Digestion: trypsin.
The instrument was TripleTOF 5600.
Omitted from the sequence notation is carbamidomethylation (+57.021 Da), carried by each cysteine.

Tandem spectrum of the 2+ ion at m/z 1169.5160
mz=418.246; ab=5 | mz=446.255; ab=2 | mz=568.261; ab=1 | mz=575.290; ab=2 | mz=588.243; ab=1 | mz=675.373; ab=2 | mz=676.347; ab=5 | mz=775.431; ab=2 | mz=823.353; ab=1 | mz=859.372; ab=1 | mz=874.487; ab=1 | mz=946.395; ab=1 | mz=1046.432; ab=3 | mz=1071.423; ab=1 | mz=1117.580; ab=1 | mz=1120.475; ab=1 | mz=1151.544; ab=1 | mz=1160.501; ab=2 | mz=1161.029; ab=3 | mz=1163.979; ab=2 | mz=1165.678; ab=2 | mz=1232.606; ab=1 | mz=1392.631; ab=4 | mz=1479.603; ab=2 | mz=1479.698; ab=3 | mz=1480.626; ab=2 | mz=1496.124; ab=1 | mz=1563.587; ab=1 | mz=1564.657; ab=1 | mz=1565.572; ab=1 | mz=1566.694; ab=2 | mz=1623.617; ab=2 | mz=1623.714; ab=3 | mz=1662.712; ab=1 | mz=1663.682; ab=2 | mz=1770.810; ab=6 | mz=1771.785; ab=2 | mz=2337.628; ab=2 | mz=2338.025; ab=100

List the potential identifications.
VFSSM[Oxidation]FGSSCNEDVVTEQ[Deamidated]VAK
Conf.: 0.95

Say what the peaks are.
446.26 y4 | 676.35 y6 | 775.43 y7 | 859.37 b8 | 874.49 y8 | 946.40 b9 | 1046.43 y19^2 | 1160.50 precursor-18^2 | 1232.61 y11 | 1392.63 y12 | 1563.59 b14 | 1566.69 y14 | 1623.71 y15 | 1770.81 y16 | 2338.03 precursor

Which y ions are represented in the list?
y4, y6, y7, y8, y11, y12, y14, y15, y16 and y19.